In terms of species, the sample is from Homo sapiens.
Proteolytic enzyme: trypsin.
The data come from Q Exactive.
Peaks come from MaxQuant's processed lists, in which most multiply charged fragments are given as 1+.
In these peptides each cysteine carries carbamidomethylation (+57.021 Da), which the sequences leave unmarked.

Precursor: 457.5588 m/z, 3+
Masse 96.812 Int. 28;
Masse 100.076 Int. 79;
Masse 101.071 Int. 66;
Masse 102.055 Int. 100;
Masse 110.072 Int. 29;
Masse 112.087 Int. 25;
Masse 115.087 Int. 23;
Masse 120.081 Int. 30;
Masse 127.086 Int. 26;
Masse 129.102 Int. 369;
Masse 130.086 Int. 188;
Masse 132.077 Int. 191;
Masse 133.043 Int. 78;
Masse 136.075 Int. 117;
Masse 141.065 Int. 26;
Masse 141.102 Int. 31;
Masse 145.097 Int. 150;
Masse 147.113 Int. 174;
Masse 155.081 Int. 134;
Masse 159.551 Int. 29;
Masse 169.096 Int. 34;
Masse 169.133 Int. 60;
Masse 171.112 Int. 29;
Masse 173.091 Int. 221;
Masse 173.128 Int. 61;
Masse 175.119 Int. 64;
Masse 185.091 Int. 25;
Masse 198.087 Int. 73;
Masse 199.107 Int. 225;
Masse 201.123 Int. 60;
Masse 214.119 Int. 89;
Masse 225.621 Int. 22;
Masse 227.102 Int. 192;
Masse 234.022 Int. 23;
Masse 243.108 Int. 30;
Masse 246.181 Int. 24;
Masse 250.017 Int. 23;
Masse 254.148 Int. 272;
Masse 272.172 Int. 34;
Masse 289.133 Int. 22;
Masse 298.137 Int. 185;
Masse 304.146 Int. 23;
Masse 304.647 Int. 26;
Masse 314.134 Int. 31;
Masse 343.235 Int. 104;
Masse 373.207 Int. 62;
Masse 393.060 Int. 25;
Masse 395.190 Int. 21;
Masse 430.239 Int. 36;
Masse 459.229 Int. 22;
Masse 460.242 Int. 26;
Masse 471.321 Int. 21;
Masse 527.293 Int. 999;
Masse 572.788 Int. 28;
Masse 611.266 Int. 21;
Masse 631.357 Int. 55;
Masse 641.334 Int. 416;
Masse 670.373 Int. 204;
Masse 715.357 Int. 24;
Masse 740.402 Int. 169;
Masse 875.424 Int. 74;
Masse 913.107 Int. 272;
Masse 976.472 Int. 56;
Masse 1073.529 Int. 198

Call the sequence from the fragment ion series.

The precursor sits at m/z 457.5588 with charge 3+, so the neutral mass is 1369.655 Da.

From a start of water plus a proton (19.018), the y ions read from the C-terminal end:
y1 147.113: +128.095 = K
y2 246.181: +99.068 = V
y3 343.235: +97.054 = P
y4 471.321: +128.086 = K
y5 631.357: +160.036 = C(+57.02)
y7 875.424: +244.067 = possibly D + E (order not shown)
y8 976.472: +101.048 = T
y9 1073.529: +97.057 = P
Gap between the last y ion and the whole peptide (MH+): 297.13 = a stretch that the mass alone does not identify

b ions read from the N-terminal end; the starting point is a proton (1.007):
b2 227.102: +226.095 = possibly E + P (order not shown)
b3 298.137: +71.035 = A
b4 395.190: +97.053 = P
b6 611.266: +216.076 = possibly D + T, or E + S (order not shown)

b 611.266 plus y 875.424 differs from the neutral mass plus two protons by 115.02 = D
b 611.266 plus y 631.357 differs from the neutral mass plus two protons by 129.05 = E

From these steps alone: [gap 226.095]APTDECKPVK.

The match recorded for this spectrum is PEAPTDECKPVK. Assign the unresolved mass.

226.095 = PE (calculated 226.095)
The peptide's calculated mass is 1369.655 Da.

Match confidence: 99%
Fragment annotation: 102.055 Imm-E; 129.102 y1-H2O; 130.086 y1-NH3; 133.043 Imm-C(cam); 147.113 y1; 199.107 a2; 227.102 b2; 246.181 y2; 298.137 b3; 314.134 int PTD; 343.235 y3; 395.190 b4; 471.321 y4; 572.788 y10++; 611.266 b6; 631.357 y5; 875.424 y7; 976.472 y8; 1073.529 y9